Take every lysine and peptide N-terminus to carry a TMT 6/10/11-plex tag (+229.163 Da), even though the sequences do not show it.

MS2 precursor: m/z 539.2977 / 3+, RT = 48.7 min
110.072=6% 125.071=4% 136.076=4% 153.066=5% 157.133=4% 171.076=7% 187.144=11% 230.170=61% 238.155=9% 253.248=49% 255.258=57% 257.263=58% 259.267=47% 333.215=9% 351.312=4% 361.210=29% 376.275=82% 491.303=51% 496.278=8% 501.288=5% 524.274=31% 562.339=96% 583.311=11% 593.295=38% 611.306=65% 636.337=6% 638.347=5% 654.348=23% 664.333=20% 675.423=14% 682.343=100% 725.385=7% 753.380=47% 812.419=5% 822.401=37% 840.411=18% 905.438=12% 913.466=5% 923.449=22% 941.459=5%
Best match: MYSAASTIADK, 99%
Chemical formula: C65[13C]8H120N14[15N]2O22S; Monoisotopic mass: 1614.8693 Da; Precursor error: +1.2 ppm; Share of listed intensity explained: 73%; Cleavages seen: 10 of 10; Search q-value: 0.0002; Protein: Low-temperature-induced 65 kDa protein (KIW84_012911, A0A9D5BIT4); Position in protein: 597-607; Organism: Pisum sativum; Neutral mass: 1614.871 Da
Fragment matches: {"b4": 682.343, "y3": 562.339, "y1": 376.275, "b3": 611.306, "whole tag": 230.170, "y2": 491.303, "b5": 753.380, "b3-H2O": 593.295, "b6-H2O": 822.401, "b2": 524.274, "b1": 361.210, "a4": 654.348, "b7-H2O": 923.449, "b4-H2O": 664.333, "b6": 840.411, "y4": 675.423, "a3": 583.311, "a1": 333.215, "a2": 496.278, "a5": 725.385, "b7": 941.459, "a6": 812.419, "a7": 913.466, "immonium Y": 136.076}

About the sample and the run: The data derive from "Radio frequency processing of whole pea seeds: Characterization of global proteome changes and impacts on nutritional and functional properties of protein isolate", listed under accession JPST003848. In terms of species, the sample is from Lathyrus oleraceus subsp. oleraceus. Sample details: material: seed protein isolate. The enzyme used for digestion was trypsin. The data come from Q Exactive.